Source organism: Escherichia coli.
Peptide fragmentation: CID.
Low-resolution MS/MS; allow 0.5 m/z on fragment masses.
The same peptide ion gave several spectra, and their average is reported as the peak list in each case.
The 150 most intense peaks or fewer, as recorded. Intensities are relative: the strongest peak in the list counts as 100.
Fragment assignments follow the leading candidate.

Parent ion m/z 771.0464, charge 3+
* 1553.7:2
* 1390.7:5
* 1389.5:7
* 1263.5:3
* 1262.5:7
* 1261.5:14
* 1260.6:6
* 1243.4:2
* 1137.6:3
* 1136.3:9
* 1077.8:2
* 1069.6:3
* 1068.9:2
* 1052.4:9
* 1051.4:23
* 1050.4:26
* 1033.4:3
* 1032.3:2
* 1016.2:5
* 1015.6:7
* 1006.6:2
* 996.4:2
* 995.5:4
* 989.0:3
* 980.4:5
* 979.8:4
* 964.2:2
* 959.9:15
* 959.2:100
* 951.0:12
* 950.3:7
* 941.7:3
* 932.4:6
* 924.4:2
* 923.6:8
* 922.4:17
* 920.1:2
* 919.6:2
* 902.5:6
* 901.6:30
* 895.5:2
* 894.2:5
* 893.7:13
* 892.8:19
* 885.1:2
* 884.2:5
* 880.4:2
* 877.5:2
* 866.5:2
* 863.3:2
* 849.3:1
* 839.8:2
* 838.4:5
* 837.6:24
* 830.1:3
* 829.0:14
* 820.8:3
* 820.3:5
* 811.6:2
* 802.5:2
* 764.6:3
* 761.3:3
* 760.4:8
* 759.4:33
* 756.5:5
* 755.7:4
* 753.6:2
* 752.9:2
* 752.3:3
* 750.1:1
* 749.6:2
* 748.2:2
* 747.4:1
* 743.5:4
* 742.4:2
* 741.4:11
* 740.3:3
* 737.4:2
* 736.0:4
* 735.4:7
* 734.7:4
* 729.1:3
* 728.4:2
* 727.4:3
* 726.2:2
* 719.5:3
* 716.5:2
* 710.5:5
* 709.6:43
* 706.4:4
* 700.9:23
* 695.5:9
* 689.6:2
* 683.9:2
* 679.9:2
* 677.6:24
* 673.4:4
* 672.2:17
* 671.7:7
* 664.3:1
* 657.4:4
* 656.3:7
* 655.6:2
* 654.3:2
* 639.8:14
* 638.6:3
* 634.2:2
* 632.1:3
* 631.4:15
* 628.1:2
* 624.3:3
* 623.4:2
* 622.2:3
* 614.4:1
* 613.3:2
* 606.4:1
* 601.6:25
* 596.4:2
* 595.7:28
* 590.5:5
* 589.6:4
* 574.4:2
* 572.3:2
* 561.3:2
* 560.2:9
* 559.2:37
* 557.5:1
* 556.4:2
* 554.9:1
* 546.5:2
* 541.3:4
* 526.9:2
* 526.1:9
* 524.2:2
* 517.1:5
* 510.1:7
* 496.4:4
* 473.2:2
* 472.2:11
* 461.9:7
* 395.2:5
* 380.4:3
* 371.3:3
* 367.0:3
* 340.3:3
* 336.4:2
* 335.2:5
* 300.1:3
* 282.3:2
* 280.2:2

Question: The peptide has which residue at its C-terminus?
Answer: Residue: arginine (R).

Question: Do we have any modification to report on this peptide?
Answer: Yes, it carries cyclisation to pyroglutamate on Q1 and carbamidomethylation on C18.

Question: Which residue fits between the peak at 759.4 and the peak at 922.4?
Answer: Here the gap is 163.0, a match for tyrosine (Y) with its residue mass of 163.1.

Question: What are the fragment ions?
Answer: 335.2 = y2, 395.2 = b4, 472.2 = y3, 473.2 = y3 13C, 526.1 = b9++ or y8++, 559.2 = y4, 560.2 = y4 13C, 601.6 = y14+++, 631.4 = y10++, 639.8 = y15+++, 672.2 = y5, 677.6 = y16+++, 695.5 = b12++, 709.6 = y11++, 741.4 = y6-H2O, 742.4 = y6-H2O 13C, 759.4 = y6, 760.4 = y6 13C, 837.6 = y13++, 901.6 = y14++, 922.4 = y7, 923.6 = y7 13C, 959.2 = y15++, 989.0 = b17++, 1015.6 = y16++, 1050.4 = b9, 1051.4 = y8, 1052.4 = y8 13C, 1260.6 = b11, 1261.5 = y10, 1262.5 = y10 13C

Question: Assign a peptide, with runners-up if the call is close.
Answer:
- Q[Gln->pyro-Glu]VALDQQQRPIEYSISHC[Carbamidomethyl]R 99%

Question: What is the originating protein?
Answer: HTH-type transcriptional regulator GgaR (ggaR, P0ACM5), residues 220 to 238.